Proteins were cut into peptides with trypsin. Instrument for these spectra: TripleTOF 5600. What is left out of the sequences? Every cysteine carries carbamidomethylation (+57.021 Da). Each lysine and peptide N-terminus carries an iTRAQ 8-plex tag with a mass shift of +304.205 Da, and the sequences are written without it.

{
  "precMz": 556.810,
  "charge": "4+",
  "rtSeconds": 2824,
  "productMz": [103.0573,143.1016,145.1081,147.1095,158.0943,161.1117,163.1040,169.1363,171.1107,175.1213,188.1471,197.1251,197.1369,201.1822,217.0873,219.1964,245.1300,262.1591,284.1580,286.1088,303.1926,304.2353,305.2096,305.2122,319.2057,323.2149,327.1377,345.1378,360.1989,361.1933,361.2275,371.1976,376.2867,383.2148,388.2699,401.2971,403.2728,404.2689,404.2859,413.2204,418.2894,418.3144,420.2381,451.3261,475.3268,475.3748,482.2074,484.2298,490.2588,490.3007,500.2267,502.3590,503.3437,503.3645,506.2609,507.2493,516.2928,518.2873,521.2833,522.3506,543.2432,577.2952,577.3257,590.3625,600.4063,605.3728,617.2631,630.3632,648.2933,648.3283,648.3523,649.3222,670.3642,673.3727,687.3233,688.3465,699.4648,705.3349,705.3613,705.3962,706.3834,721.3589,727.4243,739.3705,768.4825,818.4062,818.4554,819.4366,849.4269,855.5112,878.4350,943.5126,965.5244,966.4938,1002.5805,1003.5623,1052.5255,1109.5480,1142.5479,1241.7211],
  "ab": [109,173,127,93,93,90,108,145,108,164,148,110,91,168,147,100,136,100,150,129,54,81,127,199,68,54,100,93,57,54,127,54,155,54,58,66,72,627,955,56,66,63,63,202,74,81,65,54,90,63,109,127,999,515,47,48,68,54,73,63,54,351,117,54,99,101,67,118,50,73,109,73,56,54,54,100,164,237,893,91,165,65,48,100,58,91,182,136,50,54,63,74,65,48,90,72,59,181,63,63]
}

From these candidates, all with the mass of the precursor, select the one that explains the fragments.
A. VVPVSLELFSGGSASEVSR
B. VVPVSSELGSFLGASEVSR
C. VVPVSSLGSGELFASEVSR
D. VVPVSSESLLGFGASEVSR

B. Tally of matched b and y ions: 8 for A, 12 for B, 8 for C and 10 for D.

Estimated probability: 0.99
Annotation:
158.0943 y1-NH3
175.1213 y1
284.1580 int(PVS)
305.2122 cleaved tag
345.1378 int(GASE)
376.2867 a1
404.2859 b1
490.2588 y4
503.3437 b2
577.2952 y5
600.4063 b3
648.3283 y6
699.4648 b4
705.3613 y7
768.4825 b5-H2O
855.5112 b6-H2O
1002.5805 b7
1052.5255 y10
1109.5480 y11
1241.7211 b10-H2O